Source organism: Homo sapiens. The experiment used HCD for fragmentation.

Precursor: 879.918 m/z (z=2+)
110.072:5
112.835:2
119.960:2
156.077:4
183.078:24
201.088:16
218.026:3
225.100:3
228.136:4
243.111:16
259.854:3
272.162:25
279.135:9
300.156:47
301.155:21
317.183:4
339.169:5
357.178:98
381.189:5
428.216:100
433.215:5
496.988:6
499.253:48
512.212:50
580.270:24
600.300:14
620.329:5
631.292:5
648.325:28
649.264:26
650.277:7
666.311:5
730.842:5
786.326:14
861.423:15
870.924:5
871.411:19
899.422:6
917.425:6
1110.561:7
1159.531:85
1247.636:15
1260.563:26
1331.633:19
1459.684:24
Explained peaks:
ion	m/z
y1	156.077
y2	243.111
y5	512.212
y6	649.264
y7	786.326
y8	899.422
y10	1159.531
y10²⁺	580.270
y12	1331.633
y12²⁺	666.311
y14	1459.684
b2	201.088
b3	300.156
b4	357.178
b5	428.216
b6	499.253
b7	600.300
b11	1110.561
b12	1247.636
y2-H2O	225.100
b2-H2O	183.078
b4-H2O	339.169
a3	272.162
precursor-NH3²⁺	871.411
int. AVG	228.136
int. GAAT	301.155
int. PYLHH	648.325
Imm-H	110.072
Rank 1: (ac)-SAVGAATPYLHHPGDSH [firm]
Mods: acetylation on the N-terminus; Theoretical neutral mass: 1757.8121 Da; Share of listed intensity explained: 87%